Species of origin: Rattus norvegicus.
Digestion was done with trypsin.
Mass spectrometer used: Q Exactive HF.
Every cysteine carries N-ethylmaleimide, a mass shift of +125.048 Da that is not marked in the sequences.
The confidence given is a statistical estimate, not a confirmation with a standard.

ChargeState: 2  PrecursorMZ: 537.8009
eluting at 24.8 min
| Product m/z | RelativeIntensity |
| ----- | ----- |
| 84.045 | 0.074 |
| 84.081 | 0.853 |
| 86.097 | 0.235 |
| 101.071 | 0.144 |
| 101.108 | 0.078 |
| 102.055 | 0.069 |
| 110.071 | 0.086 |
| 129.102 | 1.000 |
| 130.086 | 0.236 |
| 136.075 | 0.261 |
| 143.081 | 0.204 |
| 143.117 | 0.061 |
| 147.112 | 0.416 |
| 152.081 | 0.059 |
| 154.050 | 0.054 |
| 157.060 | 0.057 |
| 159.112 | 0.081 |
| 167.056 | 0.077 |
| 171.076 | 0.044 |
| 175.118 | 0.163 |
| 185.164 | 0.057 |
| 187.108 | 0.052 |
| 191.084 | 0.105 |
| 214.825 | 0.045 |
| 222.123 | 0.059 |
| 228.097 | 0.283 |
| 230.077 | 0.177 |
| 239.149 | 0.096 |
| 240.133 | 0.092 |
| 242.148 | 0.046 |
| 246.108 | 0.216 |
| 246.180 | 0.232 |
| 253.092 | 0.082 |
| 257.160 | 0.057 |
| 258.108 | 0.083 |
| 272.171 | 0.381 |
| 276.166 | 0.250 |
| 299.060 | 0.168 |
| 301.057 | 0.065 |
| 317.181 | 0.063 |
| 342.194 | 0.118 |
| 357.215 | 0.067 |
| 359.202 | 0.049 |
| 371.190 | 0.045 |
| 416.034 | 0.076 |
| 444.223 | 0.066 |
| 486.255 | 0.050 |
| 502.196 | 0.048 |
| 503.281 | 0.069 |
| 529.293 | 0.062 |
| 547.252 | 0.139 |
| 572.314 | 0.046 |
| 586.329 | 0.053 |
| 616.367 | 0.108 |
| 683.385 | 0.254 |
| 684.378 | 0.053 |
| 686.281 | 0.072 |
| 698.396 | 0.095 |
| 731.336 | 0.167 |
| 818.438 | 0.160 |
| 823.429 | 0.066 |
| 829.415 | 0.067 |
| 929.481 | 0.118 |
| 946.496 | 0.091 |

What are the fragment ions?
84.05 imm. E-H2O | 84.08 imm. K-NH3 | 86.10 imm. L/I | 101.07 imm. Q | 101.11 a1 | 102.06 imm. E | 129.10 y1-H2O | 130.09 y1-NH3 | 147.11 y1 | 239.15 b2-H2O | 240.13 b2-NH3 | 246.18 y2 | 257.16 b2 | 357.22 y3-H2O | 371.19 internal LQE | 444.22 internal QW[Oxidation]L | 486.26 y4-NH3 | 503.28 y4 | 572.31 b4 | 616.37 y5 | 818.44 y6 | 829.42 b6 | 946.50 y7

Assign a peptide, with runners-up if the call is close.
  KQW[Oxidation]LQEVK - 90%

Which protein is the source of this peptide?
Aspartate aminotransferase, mitochondrial (Got2, P00507), residues 338 to 345; the same sequence is also encoded elsewhere (other genes: 2).

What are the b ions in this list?
b2, b4 and b6.

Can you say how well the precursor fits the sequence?
Calculation gives m/z 537.8007, hence an error of +0.3 ppm.